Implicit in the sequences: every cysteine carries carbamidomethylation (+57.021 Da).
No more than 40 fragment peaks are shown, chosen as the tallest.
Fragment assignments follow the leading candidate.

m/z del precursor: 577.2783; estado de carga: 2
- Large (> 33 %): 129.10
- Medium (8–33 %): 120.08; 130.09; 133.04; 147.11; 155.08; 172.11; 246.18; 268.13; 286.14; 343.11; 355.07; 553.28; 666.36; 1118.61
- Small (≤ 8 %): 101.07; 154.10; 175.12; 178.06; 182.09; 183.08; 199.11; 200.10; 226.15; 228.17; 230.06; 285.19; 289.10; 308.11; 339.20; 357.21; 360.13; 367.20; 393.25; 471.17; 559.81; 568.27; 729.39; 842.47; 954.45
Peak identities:
- 147.11: y(1)
- 246.18: y(2)
- 393.25: y(3)
- 553.28: y(4)
- 666.36: y(5)
- 954.45: y(7)
- 200.10: b(2)
- 360.13: b(3)
- 129.10: y(1)-H2O
- 130.09: y(1)-NH3
- 228.17: y(2)-H2O
- 182.09: b(2)-H2O
- 183.08: b(2)-NH3
- 343.11: b(3)-NH3
- 471.17: b(4)-NH3
- 101.07: a(1)
- 172.11: a(2)
- 568.27: precursor-H2O^2
- 120.08: immonium F
- 133.04: immonium C(cam)
Proposed peptide: QACQICFVK (near certain)
Monoisotopic mass: 1152.5420 Da
Backbone bonds with an ion: 7 of 8
Source protein: C3H1-type domain-containing protein (Zc3h7a, Q3UBH9)
Protein positions: 443-451
Taxon: Mus musculus
Stretches of unproven order: Q1-A2

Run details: Origin (species): Mus musculus. enzyme=trypsin. The mass spectrometer was Q Exactive HF. Fragments with a clear isotope pattern were recalculated as singly charged ions.